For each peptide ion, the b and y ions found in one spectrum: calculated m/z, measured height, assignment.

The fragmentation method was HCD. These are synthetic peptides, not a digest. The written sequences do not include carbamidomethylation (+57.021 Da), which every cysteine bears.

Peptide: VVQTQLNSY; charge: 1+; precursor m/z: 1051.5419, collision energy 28
870.468 / 24.0 b8,
783.436 / 25.0 b7,
725.346 / 19.0 y6,
669.393 / 95.0 b6,
624.299 / 16.0 y5,
556.309 / 100.0 b5,
496.240 / 13.0 y4,
428.250 / 56.0 b4,
383.156 / 12.0 y3,
327.203 / 84.0 b3,
269.113 / 7.0 y2,
199.144 / 20.0 b2

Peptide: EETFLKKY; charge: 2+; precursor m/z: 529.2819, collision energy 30
928.514 / 6.0 y7,
876.483 / 43.0 b7,
799.471 / 100.0 y6,
748.388 / 6.0 b6,
698.424 / 54.0 y5,
620.293 / 8.0 b5,
551.355 / 68.0 y4,
507.209 / 8.0 b4,
464.761 / 25.0 y7^2+,
438.745 / 42.0 b7^2+,
438.271 / 75.0 y3,
400.239 / 80.0 y6^2+,
360.140 / 22.0 b3,
349.715 / 17.0 y5^2+,
310.176 / 91.0 y2,
259.092 / 81.0 b2,
182.081 / 99.0 y1

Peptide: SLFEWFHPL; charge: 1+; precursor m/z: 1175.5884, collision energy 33
947.441 / 47.0 b7,
810.382 / 44.0 b6,
699.361 / 10.0 y5,
663.314 / 65.0 b5,
513.282 / 9.0 y4,
477.234 / 100.0 b4,
366.214 / 61.0 y3,
348.192 / 75.0 b3,
229.155 / 74.0 y2,
201.123 / 25.0 b2

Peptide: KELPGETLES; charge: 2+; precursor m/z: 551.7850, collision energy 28
997.520 / 39.0 b9,
868.477 / 100.0 b8,
845.425 / 3.0 y8,
755.393 / 79.0 b7,
732.341 / 63.0 y7,
654.346 / 32.0 b6,
635.288 / 1.0 y6,
525.303 / 3.0 b5,
499.264 / 20.0 b9^2+,
468.282 / 4.0 b4,
449.224 / 4.0 y4,
434.742 / 10.0 b8^2+,
378.200 / 13.0 b7^2+,
371.229 / 97.0 b3,
348.177 / 5.0 y3,
327.676 / 1.0 b6^2+,
258.145 / 8.0 b2,
235.092 / 27.0 y2,
106.050 / 38.0 y1

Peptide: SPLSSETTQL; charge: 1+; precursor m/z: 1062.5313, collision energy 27
975.499 / 13.0 y9,
931.437 / 100.0 b9,
803.378 / 55.0 b8,
765.362 / 19.0 y7,
702.330 / 87.0 b7,
678.330 / 16.0 y6,
601.283 / 86.0 b6,
591.298 / 10.0 y5,
472.240 / 16.0 b5,
462.256 / 12.0 y4,
385.208 / 34.0 b4,
361.208 / 11.0 y3,
298.176 / 29.0 b3,
260.160 / 18.0 y2,
185.092 / 7.0 b2

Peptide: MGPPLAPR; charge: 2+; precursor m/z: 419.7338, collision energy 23
707.420 / 12.0 y7,
650.398 / 6.0 y6,
553.346 / 22.0 y5,
456.293 / 2.0 y4,
354.214 / 6.0 y7^2+,
343.209 / 2.0 y3,
325.703 / 100.0 y6^2+,
286.122 / 6.0 b3,
277.176 / 4.0 y5^2+,
272.172 / 1.0 y2,
189.069 / 3.0 b2

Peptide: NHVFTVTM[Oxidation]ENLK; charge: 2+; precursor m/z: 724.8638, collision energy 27
1302.615 / 6.0 b11,
1197.618 / 53.0 y10,
1189.531 / 5.0 b10,
1098.550 / 89.0 y9,
1075.488 / 1.0 b9,
951.482 / 26.0 y8,
946.445 / 1.0 b8,
850.434 / 11.0 y7,
799.410 / 1.0 b7,
751.365 / 15.0 y6,
698.362 / 5.0 b6,
667.842 / 16.0 y11^2+,
651.811 / 3.0 b11^2+,
650.318 / 4.0 y5,
599.294 / 4.0 b5,
503.282 / 4.0 y4,
498.246 / 12.0 b4,
374.240 / 5.0 y3,
351.178 / 69.0 b3,
260.197 / 2.0 y2,
252.109 / 100.0 b2,
147.113 / 5.0 y1

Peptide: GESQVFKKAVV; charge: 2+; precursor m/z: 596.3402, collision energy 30
1005.609 / 15.0 y9,
975.526 / 32.0 b9,
918.577 / 6.0 y8,
904.489 / 15.0 b8,
790.519 / 38.0 y7,
691.450 / 56.0 y6,
648.299 / 12.0 b6,
567.830 / 6.0 y10^2+,
544.382 / 23.0 y5,
537.801 / 93.0 b10^2+,
503.308 / 100.0 y9^2+,
501.230 / 23.0 b5,
488.267 / 66.0 b9^2+,
459.792 / 9.0 y8^2+,
452.748 / 3.0 b8^2+,
416.287 / 24.0 y4,
402.162 / 23.0 b4,
395.763 / 4.0 y7^2+,
274.103 / 21.0 b3,
217.155 / 34.0 y2,
187.071 / 71.0 b2,
118.086 / 6.0 y1

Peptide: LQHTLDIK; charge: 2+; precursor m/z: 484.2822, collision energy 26
854.473 / 4.0 y7,
821.452 / 5.0 b7,
726.414 / 81.0 y6,
708.367 / 62.0 b6,
593.341 / 4.0 b5,
589.356 / 17.0 y5,
488.308 / 6.0 y4,
480.257 / 6.0 b4,
427.740 / 6.0 y7^2+,
379.209 / 14.0 b3,
375.224 / 4.0 y3,
363.711 / 29.0 y6^2+,
260.197 / 100.0 y2,
242.150 / 28.0 b2,
147.113 / 25.0 y1

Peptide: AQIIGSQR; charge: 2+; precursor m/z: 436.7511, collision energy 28
673.399 / 100.0 y6,
560.315 / 85.0 y5,
447.231 / 62.0 y4,
426.271 / 2.0 b4,
390.210 / 5.0 y3,
337.203 / 2.0 y6^2+,
313.187 / 26.0 b3,
280.661 / 2.0 y5^2+,
200.103 / 93.0 b2,
175.119 / 5.0 y1